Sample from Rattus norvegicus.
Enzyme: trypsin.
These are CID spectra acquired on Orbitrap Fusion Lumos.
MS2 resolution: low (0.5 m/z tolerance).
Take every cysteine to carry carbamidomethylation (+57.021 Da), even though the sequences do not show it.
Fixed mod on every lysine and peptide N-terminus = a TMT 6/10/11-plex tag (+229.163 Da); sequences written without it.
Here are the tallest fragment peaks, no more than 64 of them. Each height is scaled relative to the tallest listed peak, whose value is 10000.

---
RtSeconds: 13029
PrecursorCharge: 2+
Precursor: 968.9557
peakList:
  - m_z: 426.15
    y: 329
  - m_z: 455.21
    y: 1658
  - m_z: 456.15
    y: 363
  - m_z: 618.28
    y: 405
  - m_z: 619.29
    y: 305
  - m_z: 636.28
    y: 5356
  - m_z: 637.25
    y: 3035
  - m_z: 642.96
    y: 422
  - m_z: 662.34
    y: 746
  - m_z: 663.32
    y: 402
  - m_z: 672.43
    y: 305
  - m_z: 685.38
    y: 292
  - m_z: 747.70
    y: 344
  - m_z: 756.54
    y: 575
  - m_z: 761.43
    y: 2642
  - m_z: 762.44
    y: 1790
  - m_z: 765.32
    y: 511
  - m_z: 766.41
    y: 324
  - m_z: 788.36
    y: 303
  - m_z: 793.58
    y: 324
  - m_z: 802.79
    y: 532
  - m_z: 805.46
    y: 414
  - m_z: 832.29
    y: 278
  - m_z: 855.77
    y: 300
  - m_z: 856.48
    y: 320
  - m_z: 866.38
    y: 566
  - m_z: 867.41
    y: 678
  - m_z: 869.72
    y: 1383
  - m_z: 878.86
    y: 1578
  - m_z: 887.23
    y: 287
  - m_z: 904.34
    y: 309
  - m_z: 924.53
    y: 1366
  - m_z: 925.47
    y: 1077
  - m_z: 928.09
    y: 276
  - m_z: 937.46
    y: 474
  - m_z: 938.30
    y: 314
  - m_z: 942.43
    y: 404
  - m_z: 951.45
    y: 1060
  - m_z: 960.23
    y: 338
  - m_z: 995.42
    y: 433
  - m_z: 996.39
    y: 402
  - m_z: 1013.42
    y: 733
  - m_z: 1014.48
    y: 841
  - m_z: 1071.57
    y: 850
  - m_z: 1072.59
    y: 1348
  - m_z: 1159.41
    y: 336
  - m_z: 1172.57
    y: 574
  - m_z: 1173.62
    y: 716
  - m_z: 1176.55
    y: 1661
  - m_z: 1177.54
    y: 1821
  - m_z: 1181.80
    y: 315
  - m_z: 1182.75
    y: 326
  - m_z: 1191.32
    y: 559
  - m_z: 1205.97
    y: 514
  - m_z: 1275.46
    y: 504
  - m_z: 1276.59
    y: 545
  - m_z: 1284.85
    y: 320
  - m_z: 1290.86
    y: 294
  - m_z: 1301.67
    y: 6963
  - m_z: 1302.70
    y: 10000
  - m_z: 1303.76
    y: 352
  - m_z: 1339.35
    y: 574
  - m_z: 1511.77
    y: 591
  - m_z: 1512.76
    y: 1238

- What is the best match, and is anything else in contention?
  GFEVVYM(+15.99)TEPIDEY, probability 0.99

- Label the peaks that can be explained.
  y3 at 426.15, y5-H2O at 618.28, y5 at 636.28, b4 at 662.34, b4 M+1 at 663.32, b5 at 761.43, y6 at 765.32, y6 M+1 at 766.41, y7 at 866.38, b6 at 924.53, y8-H2O at 995.42, y8 at 1013.42, b7 at 1071.57, b8 at 1172.57, y9 at 1176.55, y10 at 1275.46, b9 at 1301.67, b11 at 1511.77

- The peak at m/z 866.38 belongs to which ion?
  At m/z 866.38: y7, corresponding to the last 7 residues (TEPIDEY), charge 1+.

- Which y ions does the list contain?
  y3, y5, y6, y7, y8, y9 and y10.

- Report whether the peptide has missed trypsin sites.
  No.

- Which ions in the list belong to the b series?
  b4, b5, b6, b7, b8, b9 and b11.